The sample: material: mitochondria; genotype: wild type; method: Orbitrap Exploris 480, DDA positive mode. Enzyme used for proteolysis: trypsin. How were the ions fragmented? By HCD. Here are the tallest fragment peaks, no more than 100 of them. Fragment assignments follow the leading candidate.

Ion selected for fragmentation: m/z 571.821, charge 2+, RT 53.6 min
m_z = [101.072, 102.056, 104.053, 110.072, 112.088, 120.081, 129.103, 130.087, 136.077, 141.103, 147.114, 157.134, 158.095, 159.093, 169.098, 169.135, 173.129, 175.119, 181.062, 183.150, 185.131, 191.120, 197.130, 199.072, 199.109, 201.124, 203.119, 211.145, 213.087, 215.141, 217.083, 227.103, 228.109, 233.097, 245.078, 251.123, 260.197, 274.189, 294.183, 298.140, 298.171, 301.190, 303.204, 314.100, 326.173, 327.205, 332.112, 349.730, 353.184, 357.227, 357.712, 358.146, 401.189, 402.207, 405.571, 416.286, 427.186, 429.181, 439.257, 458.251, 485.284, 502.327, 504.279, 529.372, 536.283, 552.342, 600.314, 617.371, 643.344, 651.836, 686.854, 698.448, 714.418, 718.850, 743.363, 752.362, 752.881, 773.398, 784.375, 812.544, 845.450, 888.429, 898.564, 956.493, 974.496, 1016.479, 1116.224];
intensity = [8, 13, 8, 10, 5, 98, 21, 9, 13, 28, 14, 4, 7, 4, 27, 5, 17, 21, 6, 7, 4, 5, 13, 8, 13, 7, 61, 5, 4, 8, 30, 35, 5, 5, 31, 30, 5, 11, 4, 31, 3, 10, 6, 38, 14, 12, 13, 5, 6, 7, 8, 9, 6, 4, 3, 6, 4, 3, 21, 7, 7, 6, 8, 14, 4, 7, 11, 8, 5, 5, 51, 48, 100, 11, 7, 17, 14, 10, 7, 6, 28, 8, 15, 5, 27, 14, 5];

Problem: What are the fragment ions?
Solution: y1 +K 147.11, y2 +I 260.20, y4 +EI 502.33, y6 +PV 698.45, y6++ 349.73, y8 +SL 898.56, b2 +DE 245.08, b3 +S 332.11, y1-H2O 129.10, y1-NH3 130.09, b3-H2O 314.10, b4-H2O 427.19, a2 217.08, immonium E 102.06

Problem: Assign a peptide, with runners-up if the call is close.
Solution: DESLPVEIIK
Estimated probability: 99%
Next best: none found

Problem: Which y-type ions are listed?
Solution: y1, y2, y4, y6 and y8.

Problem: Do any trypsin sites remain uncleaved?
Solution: No, none.